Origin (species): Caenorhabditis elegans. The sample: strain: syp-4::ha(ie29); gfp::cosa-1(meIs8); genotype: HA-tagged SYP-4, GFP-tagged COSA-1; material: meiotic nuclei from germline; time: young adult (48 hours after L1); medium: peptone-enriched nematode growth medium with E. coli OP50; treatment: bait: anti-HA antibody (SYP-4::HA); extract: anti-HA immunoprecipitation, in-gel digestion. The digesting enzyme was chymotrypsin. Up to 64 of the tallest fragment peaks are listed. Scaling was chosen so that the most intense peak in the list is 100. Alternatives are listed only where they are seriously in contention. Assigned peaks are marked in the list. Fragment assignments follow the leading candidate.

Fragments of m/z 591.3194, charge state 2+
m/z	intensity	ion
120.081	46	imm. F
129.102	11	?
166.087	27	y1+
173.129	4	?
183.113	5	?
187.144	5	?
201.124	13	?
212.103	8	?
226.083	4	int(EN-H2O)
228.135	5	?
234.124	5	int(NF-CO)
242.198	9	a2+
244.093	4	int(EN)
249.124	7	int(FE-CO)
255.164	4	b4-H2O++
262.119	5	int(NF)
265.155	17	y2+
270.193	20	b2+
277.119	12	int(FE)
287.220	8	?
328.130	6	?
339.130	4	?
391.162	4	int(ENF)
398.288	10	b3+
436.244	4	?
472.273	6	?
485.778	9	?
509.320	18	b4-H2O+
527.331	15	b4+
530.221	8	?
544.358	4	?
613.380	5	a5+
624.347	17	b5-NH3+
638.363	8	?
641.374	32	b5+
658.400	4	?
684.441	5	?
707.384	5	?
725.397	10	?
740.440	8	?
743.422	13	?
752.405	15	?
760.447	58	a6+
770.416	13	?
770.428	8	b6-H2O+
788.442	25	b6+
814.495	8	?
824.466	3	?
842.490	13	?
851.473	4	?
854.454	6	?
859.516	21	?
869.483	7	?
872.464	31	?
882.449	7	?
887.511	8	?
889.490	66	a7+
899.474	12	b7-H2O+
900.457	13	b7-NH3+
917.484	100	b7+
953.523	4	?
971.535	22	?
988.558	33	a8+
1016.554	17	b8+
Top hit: RIKENFEVF
Match probability: 0.99
Mods: none
Theoretical neutral mass: 1180.6241 Da
Error: +0.2 ppm
Matched intensity: 66%
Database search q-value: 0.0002
Protein match: NADP-dependent oxidoreductase domain-containing protein (C07D8.6, P91020)
Position in protein: 269-277
Neutral mass: 1180.624 Da
Peptide ends: one end was not made by the enzyme
Order not fixed by the main ion series: R1-I2